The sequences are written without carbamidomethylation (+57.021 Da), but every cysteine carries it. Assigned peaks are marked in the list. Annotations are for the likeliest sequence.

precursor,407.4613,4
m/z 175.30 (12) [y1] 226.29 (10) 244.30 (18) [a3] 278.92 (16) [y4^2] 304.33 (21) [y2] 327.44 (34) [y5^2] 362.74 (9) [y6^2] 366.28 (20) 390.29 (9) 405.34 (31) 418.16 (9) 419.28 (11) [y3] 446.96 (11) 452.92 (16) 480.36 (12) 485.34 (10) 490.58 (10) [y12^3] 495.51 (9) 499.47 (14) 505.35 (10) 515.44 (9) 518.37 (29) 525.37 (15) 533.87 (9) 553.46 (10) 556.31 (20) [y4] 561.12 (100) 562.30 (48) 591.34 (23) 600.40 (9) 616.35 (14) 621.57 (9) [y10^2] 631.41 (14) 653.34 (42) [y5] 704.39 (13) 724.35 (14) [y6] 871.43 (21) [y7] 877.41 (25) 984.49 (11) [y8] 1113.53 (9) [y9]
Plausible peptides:
1. SAINKEIFAPHDER - 0.99
Precursor error: -0.0 ppm
Explained intensity: 35%
Bond coverage: 11 of 13
Species: Pogona vitticeps
Precursor neutral mass: 1625.816 Da

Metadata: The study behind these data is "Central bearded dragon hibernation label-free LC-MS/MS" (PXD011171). Sample from Pogona vitticeps. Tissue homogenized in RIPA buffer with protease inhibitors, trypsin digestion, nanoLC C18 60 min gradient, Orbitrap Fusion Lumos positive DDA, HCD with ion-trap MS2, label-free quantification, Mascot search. Proteolytic enzyme: trypsin. MS used: Orbitrap Fusion Lumos. MS2 resolution: low (0.5 m/z tolerance).